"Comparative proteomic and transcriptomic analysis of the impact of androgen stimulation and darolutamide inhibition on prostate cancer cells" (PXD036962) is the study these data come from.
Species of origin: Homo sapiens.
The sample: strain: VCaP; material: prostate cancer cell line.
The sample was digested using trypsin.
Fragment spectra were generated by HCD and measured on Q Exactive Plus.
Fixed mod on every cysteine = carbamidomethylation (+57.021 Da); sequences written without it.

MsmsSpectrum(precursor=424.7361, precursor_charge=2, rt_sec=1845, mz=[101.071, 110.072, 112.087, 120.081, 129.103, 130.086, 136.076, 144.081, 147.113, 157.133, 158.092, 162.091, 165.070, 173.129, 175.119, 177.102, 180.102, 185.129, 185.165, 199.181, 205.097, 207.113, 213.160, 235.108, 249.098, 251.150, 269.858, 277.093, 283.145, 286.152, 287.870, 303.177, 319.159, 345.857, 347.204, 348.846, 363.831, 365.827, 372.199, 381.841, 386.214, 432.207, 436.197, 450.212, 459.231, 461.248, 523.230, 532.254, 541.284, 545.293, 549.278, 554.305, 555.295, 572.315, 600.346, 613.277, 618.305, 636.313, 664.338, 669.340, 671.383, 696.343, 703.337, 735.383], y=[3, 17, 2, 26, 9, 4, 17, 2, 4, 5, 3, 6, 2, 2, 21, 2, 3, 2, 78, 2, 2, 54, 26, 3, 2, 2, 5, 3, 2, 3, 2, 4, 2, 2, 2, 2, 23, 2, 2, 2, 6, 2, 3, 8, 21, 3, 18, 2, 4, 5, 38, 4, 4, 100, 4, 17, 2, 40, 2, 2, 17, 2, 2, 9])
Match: IVLSNM[Oxidation]R
P(correct): 98%
Modifications: oxidation on M6
Precursor error: -1.1 ppm
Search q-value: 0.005
From protein: IQ motif and SEC7 domain-containing protein 1 (IQSEC1, Q6DN90)
Position in protein: 170-176
Protein's organism: Homo sapiens
Precursor neutral mass: 847.458 Da
Order not shown by the fragments: N5-M6
Peak annotations:
imm R-17: 112.087
y1-17: 158.092
y1: 175.119
a2: 185.165
b2: 213.160
y3-64: 372.199
y3: 436.197
y4-64: 459.231
y4: 523.230
y5-64: 572.315
y5-18: 618.305
y5: 636.313
y6-64: 671.383
y6: 735.383